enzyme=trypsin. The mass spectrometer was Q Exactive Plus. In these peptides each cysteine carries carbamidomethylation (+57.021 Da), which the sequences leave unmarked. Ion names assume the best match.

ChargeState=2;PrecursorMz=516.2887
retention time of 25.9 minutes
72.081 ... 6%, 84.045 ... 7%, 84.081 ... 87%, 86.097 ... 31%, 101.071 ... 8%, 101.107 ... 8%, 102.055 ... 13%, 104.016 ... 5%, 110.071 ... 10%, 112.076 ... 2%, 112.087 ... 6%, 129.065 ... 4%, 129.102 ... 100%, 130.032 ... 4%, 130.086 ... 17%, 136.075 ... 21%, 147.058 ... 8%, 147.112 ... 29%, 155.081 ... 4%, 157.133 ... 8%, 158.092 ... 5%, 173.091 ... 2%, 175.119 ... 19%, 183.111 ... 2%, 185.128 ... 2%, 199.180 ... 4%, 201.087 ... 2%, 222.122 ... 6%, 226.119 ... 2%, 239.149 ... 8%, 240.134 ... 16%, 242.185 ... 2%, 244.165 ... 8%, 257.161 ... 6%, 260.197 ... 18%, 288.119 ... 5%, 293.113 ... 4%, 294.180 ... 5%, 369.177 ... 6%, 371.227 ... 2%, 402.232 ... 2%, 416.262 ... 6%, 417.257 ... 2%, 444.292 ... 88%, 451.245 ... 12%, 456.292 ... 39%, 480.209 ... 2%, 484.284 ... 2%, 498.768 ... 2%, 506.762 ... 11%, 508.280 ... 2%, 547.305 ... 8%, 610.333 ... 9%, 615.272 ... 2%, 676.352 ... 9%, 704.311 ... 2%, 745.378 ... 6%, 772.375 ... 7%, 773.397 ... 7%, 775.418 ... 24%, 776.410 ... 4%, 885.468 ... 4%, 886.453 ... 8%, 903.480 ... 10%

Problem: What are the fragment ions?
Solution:
147.112: y1
260.197: y2
547.305: y5
676.352: y6
775.418: y7
903.480: y8
257.161: b2
772.375: b7
885.468: b8
129.102: y1-H2O
130.086: y1-NH3
242.185: y2-H2O
371.227: y3-H2O
886.453: y8-NH3
239.149: b2-H2O
240.134: b2-NH3
101.107: a1
288.119: ESA internal
72.081: Imm-V
84.045: Imm-E-H2O
84.081: Imm-K-NH3
86.097: Imm-L/I
101.071: Imm-Q
102.055: Imm-E

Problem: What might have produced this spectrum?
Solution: KQVESAELK
Estimated confidence: confident, 99%

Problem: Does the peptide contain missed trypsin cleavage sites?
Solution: It contains 1, located after K1.

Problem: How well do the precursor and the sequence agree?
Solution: By calculation the m/z is 516.2902, which means an error of -2.9 ppm.